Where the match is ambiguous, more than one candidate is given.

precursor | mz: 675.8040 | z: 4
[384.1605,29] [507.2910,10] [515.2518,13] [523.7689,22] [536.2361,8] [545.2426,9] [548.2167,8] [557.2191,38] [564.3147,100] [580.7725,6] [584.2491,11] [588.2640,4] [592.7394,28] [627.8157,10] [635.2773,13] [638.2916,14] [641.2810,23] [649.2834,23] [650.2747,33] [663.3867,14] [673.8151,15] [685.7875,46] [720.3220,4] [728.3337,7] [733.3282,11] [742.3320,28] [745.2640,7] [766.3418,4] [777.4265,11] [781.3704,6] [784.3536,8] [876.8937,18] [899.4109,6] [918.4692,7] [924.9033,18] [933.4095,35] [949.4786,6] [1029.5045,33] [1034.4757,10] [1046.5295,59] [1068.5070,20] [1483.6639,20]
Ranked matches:
- SADHRATLPPAHC(cam)S(ph)PAAKPPAT(ph)MR (highly likely)
Calculated monoisotopic mass: 2699.1863 Da; Precursor error: +0.2 ppm; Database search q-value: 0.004; From protein: A disintegrin and metalloproteinase with thrombospondin motifs 10 (ADAMTS10, Q9H324); Precursor neutral mass: 2699.187 Da; Residues the ladder does not order: S1-A6, T7-P9, A11-H12, C13-R24
Fragment assignments: {"b10": 1046.5295, "b10-17": 1029.5045, "b10^2+": 523.7689, "b14-98": 1483.6639, "b6": 638.2916, "b10-17^2+": 515.2518, "b12^2+": 627.8157, "b9": 949.4786}

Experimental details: Taxonomy: Homo sapiens. Recorded for this sample: strain: HL-60; material: acute myeloid leukaemia cell line cells; health: acute myeloid leukaemia; treatment: cytarabine; dose: 2 µM; time: 6 h; extract: phosphopeptide enrichment (TiO2). For digestion, trypsin was used. Analysis was carried out on Q Exactive.